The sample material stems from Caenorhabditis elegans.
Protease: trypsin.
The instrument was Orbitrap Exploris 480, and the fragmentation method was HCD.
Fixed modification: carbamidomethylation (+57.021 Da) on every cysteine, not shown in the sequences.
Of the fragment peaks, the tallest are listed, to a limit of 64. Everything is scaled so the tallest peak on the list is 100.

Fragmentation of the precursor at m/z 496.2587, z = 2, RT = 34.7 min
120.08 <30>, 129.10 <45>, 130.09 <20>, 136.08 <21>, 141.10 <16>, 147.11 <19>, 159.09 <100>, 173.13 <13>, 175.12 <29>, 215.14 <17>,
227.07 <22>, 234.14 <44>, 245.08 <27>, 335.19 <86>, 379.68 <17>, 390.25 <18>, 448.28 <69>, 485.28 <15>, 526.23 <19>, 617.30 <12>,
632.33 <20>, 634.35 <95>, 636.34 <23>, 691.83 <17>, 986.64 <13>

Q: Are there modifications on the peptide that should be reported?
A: No.

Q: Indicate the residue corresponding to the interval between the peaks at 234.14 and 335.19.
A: The gap amounts to 101.05; the matching residue is threonine (T) at residue mass 101.05.

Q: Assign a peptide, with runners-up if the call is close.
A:
1. EDIWITSK [confident]

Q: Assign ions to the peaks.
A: imm. W = 159.09 | y5 = 634.35 | y3 = 335.19 | y4 = 448.28 | y1-H2O = 129.10 | y2 = 234.14 | b2 = 245.08 | b2-H2O = 227.07 | y1-NH3 = 130.09 | b4-H2O = 526.23 | y1 = 147.11 | internal-IT = 215.14

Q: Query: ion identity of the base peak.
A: At m/z 159.09 the ion is imm. W, which denotes the immonium ion of tryptophan.

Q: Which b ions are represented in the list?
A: b2.